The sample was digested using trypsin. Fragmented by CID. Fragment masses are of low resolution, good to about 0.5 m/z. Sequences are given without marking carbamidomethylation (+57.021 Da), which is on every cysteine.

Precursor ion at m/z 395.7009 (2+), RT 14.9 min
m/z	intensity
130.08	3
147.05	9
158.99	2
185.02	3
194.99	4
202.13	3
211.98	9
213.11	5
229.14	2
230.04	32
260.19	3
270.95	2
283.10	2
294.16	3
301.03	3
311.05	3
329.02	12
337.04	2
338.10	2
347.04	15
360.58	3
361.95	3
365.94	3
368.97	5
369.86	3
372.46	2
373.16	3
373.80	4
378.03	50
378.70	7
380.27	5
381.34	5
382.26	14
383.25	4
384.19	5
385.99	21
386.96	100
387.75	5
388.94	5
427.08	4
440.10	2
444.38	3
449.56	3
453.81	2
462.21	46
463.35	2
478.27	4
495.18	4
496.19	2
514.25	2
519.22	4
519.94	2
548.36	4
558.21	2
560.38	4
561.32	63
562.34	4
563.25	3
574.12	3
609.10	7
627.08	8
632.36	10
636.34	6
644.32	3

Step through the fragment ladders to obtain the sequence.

The precursor at m/z 395.7009 with charge 2+ has a neutral mass of 789.387 Da.

Stepping through the y ions from the C-terminus, beginning from water plus a proton (19.018):
y1 147.05: +128.03 = K/Q
y2 260.19: +113.14 = L/I
y3 347.04: +86.85 = S
y4 462.21: +115.17 = D
y5 561.32: +99.11 = V
Subtract the last y ion from the whole peptide (MH+): 229.07 = a gap, perhaps D + N, or K/Q + T

b series, N-terminal residue first, counted from a proton (1.007):
b2 230.04: +229.03 = a gap, perhaps D + N, or K/Q + T
b3 329.02: +98.98 = V
b 644.32: +315.30 = a gap, perhaps E + W
Going from the last b ion to the whole peptide (MH+ minus water): 128.06 = K/Q

Combined: [229.03 Da]VDSL(K/Q). These steps give only the mass of each gap. Read L as L or I.

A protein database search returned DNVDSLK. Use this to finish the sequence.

DN accounts for the 229.03 gap (calc. 229.070).
Whole peptide: calculated 789.387 Da, measured 789.387.

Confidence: secure
Fragment ions:
- 130.08: y1-NH3+
- 147.05: y1+
- 202.13: a2+
- 211.98: b2-H2O+
- 230.04: b2+
- 260.19: y2+
- 311.05: b3-H2O+
- 329.02: b3+
- 347.04: y3+
- 386.96: precursor-H2O++
- 427.08: b4-NH3+
- 462.21: y4+
- 463.35: y4+ isotope
- 561.32: y5+
- 562.34: y5+ isotope
- 644.32: b6+